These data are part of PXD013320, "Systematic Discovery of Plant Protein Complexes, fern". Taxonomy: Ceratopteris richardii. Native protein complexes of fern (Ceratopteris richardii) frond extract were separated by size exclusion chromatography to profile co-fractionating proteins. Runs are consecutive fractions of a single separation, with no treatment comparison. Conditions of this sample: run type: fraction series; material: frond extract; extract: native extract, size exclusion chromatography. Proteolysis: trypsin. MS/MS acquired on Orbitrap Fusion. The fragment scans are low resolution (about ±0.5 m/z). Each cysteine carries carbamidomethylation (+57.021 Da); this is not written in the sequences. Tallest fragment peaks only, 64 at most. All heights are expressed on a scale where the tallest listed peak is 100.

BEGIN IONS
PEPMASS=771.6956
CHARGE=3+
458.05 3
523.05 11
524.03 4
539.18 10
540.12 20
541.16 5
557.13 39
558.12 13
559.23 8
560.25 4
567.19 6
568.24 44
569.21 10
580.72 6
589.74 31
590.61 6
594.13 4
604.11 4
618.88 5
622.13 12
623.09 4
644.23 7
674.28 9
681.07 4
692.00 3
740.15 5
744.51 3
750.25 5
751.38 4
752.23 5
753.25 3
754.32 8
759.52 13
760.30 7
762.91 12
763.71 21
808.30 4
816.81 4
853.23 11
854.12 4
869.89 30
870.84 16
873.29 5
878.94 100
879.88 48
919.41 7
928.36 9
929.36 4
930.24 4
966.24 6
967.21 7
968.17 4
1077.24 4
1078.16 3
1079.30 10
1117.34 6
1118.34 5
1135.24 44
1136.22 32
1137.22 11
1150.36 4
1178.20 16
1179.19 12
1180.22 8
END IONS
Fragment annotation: y5 681.07, y6 752.23, y7 853.23, y8 967.21, y10 1135.24, y11^2 618.88, y15^2 878.94, y16^2 928.36, b5 458.05, b6 557.13, b9 930.24, b10 1077.24, b11 1178.20, b11^2 589.74, b13^2 674.28, b16^2 816.81, b17^2 873.29, y15-H2O^2 869.89, b6-NH3 540.12, b10^2 or b6-H2O 539.18, y4 or y10^2 568.24, b6-NH3+i 541.16, b6+i 558.12, y7+i 854.12, y8+i 968.17, b10+i 1078.16, y10+i 1136.22, b11+i 1179.19
Peptide candidates:
  TGGNQVPEM[Oxidation]FTPANTAIYEEK (99%)
Mods: oxidation on M9; Calculated mass: 2312.0631 Da; Precursor mass error: +0.8 ppm; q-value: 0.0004; Organism: Ceratopteris richardii; Residues whose order the peaks leave open: T1-Q5, P7-M9, P12-A13, Y18-K21